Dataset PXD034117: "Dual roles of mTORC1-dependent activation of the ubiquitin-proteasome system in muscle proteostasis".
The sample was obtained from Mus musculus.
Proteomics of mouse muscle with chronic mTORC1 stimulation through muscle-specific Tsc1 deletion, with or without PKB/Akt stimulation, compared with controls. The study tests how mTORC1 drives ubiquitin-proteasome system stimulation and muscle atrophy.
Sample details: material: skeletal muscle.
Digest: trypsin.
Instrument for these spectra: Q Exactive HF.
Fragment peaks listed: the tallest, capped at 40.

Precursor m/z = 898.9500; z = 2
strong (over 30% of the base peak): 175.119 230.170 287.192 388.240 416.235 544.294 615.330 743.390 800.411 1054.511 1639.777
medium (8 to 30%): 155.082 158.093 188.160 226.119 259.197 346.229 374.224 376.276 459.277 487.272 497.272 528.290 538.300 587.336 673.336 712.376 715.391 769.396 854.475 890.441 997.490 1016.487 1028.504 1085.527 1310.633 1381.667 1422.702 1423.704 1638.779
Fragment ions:
- 155.082: internal GP
- 158.093: y_1-NH3
- 175.119: y_1
- 226.119: internal GPA
- 230.170: intact tag
- 259.197: a_1
- 287.192: b_1
- 388.240: a_2
- 416.235: b_2
- 459.277: a_3
- 487.272: b_3
- 528.290: y_6
- 544.294: b_4
- 587.336: a_5
- 615.330: b_5
- 712.376: y_8
- 715.391: a_6
- 743.390: b_6
- 769.396: y_9
- 800.411: b_7
- 890.441: parent-NH3^2+
- 997.490: y_11
- 1028.504: b_9
- 1054.511: y_12
- 1085.527: b_10
- 1310.633: y_15
- 1381.667: y_16
Candidate: [TMT6plex]-GEAGAQGPMGPSGPAGAR
Certainty: high
Next best: -
PTMs: a TMT 6/10/11-plex tag on the N-terminus; Calculated monoisotopic mass: 1795.8838 Da; Bond coverage: 11 of 17; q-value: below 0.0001; Measured neutral mass: 1795.885 Da; Order not shown by the fragments: P8-M9, P11-S12, G13-A17